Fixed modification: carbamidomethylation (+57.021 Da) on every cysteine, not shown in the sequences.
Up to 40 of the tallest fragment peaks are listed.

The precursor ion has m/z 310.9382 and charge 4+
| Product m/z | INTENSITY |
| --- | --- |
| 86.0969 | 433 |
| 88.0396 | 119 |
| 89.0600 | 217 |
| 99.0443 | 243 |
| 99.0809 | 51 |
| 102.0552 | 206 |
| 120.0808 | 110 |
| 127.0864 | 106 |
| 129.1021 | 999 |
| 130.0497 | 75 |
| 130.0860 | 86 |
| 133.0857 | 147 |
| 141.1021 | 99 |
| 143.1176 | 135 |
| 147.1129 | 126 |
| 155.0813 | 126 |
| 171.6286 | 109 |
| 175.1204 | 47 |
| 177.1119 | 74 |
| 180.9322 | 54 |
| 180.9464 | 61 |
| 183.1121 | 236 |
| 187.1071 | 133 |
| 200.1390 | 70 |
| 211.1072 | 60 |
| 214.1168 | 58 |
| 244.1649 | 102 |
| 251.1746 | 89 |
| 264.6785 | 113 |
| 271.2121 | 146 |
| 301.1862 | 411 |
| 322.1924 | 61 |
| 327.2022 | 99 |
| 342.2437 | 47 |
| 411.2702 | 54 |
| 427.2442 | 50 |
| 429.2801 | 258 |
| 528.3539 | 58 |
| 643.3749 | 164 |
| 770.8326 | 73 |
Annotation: 147.1129: y1 +K | 244.1649: y2 +P | 301.1862: y3 +G | 429.2801: y4 +K | 528.3539: y5 +V | 264.6785: y5++ | 643.3749: y6 +D | 322.1924: y6++ | 200.1390: b2 +AK | 129.1021: y1-H2O | 130.0860: y1-NH3 | 411.2702: y4-H2O | 427.2442: y8-H2O++ | 183.1121: b2-NH3 | 120.0808: b3-H2O++ | 177.1119: b4-NH3++ | 86.0969: imm L/I | 88.0396: imm D | 102.0552: imm E
Call: AKGLEVDVKGPK
Est. probability: 99%
PTMs: none
Molecular formula: C55H97N15O17
Calculated monoisotopic mass: 1239.7187 Da
Precursor error: +4.0 ppm
Matched intensity: 63%
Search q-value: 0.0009
Neutral mass: 1239.724 Da
Order not shown by the fragments: A1-K2, G3-V6

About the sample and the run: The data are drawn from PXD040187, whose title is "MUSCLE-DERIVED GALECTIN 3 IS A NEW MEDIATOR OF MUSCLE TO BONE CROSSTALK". This sample is of Mus musculus origin. Proteolysis: trypsin. Acquired on Q Exactive.